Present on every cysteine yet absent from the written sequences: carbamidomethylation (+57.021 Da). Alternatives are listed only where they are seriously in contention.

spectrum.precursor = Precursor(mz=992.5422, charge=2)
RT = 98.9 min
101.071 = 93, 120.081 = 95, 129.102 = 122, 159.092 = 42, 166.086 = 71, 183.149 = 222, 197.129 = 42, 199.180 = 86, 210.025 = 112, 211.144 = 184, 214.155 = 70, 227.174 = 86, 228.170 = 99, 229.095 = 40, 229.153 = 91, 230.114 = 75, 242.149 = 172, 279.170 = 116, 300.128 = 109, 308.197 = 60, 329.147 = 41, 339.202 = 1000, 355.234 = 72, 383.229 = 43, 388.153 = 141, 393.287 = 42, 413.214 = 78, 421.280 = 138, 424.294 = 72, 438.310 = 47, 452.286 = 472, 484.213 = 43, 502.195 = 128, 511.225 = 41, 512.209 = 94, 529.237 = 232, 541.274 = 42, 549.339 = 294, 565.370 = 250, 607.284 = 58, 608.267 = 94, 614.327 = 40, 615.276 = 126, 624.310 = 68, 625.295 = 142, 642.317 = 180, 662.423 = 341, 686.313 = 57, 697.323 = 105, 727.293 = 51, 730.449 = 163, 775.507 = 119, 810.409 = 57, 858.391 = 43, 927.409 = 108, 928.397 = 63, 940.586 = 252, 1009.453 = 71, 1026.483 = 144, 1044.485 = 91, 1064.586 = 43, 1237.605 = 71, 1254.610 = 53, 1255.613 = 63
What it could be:
1) TQNNAISESVPLPIQIIF (prob. 90%)
Mods: none; Molecular formula: C90H146N22O28; Calculated mass: 1983.0677 Da; Intensity explained: 65%; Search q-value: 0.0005; Organism: Homo sapiens; Precursor neutral mass: 1983.070 Da; Order taken from the database: T1-Q2, N3-A5, S7-E8, S9-V10, P11-L12, P13-I16
Annotation: 166.086 = y1; 279.170 = y2; 730.449 = y6; 940.586 = y8; 230.114 = b2; 529.237 = b5; 642.317 = b6; 858.391 = b8; 1044.485 = b10; 1254.610 = b12; 511.225 = b5-H2O; 512.209 = b5-NH3; 624.310 = b6-H2O; 625.295 = b6-NH3; 927.409 = b9-H2O; 928.397 = b9-NH3; 1026.483 = b10-H2O; 1237.605 = b12-NH3; 614.327 = a6; 300.128 = internal NNA; 308.197 = internal PLP; 339.202 = internal PIQ; 355.234 = internal IQI; 413.214 = internal NNAI; 421.280 = internal PLPI; 452.286 = internal LPIQ; 549.339 = internal PLPIQ; 565.370 = internal PIQII; 662.423 = internal PLPIQI; 101.071 = Imm-Q; 120.081 = Imm-F; 1255.613 = b12 M+1

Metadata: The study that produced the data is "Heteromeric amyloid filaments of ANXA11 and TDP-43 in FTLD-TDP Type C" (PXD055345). The sample comes from Homo sapiens. The protease used was chymotrypsin. Mass spectrometer Q Exactive Plus, fragmentation HCD.